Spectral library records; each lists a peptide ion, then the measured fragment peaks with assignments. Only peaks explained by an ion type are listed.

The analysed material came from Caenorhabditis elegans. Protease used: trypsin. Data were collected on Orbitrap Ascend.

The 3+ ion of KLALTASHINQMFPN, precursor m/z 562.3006
935.570   4.5% b_9
822.484   3.5% b_8
728.894   26.0% b_13++ 13C
728.392   24.8% b_13++
719.883   5.4% b_13-NH3++
719.385   3.6% b_13-H2O++
654.858   32.9% b_12++
646.347   6.4% b_12-NH3++
589.338   58.1% b_11++
580.829   4.3% b_11-NH3++
525.309   11.5% b_10++
377.179   13.5% y_3
243.109   3.5% NQ internal
230.113   100.0% y_2
213.087   15.6% y_2-NH3
133.061   5.4% y_1
120.081   23.6% immonium F
Posterior probability: 99%

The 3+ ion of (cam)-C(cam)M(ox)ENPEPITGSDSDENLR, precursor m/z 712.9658
1303.612   50.9% y_12
1206.560   10.0% y_11
1093.475   100.0% y_10
1075.462   10.5% y_10-H2O
992.428   74.4% y_9
935.405   28.5% y_8
848.373   20.9% y_7
834.275   78.1% b_6
733.347   31.9% y_6
652.309   50.5% y_12++
646.316   10.5% y_5
643.302   13.0% y_12-H2O++
608.180   95.3% b_4
580.184   12.6% a_4
547.244   11.3% y_10++
531.289   12.3% y_4
494.137   17.4% b_3
365.096   11.6% b_2
312.192   17.9% PIT internal
228.134   16.9% NL internal
227.102   12.5% PE internal
211.144   13.7% PI internal
200.139   32.8% NL-CO internal
183.149   33.4% PI-CO internal
175.119   14.8% y_1
Posterior probability: 85%

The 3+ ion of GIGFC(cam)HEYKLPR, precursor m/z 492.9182
942.517   6.1% y_7
805.457   8.3% y_6
676.415   9.3% y_5
653.821   100.0% y_10++
625.311   6.7% y_9++
551.777   13.9% y_8++
513.351   3.8% y_4
471.761   6.2% y_7++
436.217   9.4% y_10+++
385.256   5.8% y_3
272.172   7.4% y_2
175.119   3.9% y_1
171.113   5.2% b_2
143.118   50.1% a_2
136.076   18.5% immonium Y
120.081   3.5% immonium F
110.071   6.3% immonium H
Posterior probability: 99%